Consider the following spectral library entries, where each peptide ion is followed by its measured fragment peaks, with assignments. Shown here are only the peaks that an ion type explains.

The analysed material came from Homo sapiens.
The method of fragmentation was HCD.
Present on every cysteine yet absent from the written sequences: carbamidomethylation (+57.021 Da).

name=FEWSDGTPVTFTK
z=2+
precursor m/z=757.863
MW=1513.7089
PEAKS
102.055: 10 (Imm-E)
120.081: 81 (Imm-F)
129.103: 23 (y1-H2O)
130.086: 10 (y1-NH3)
147.113: 16 (y1)
159.092: 100 (Imm-W)
169.134: 12 (int(PV-CO))
197.129: 10 (int(PV))
201.124: 8 (int(VT))
248.161: 15 (y2)
249.123: 50 (a2)
277.119: 27 (b2)
280.166: 9 (int(TPV-H2O))
298.176: 13 (int(TPV))
496.277: 26 (y4)
692.398: 38 (y6)
850.467: 11 (y8)
965.495: 11 (y9)
1052.534: 13 (y10)
Estimated probability: 0.99